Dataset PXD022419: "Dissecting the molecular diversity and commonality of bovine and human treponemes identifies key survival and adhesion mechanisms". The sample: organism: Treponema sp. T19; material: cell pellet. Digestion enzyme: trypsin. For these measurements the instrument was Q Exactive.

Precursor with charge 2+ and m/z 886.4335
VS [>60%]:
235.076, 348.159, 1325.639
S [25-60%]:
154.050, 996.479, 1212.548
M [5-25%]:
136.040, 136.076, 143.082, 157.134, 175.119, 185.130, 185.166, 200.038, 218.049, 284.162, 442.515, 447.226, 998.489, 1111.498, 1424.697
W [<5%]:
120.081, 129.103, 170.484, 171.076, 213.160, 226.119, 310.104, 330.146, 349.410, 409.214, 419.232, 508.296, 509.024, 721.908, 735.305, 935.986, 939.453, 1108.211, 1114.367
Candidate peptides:
1) SM(ox)LVLTDGSTNEVFSR [very strong]
Precursor mass error: +3.7 ppm
Matched intensity: 76%
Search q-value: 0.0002
Residues whose order the peaks leave open: S1-M2, S9-E12, F14-S15
Peak annotations:
imm F	120.081
b2-CH4SO+	171.076
y1+	175.119
int(LV-CO)	185.166
int(LV)	213.160
b2+	235.076
b3-CH4SO+	284.162
b3-H2O+	330.146
b3+	348.159
y3+	409.214
a4+	419.232
b4+	447.226
y4+	508.296
y8+	939.453
y9+	996.479
y10+	1111.498
y11+	1212.548
y12+	1325.639
y13+	1424.697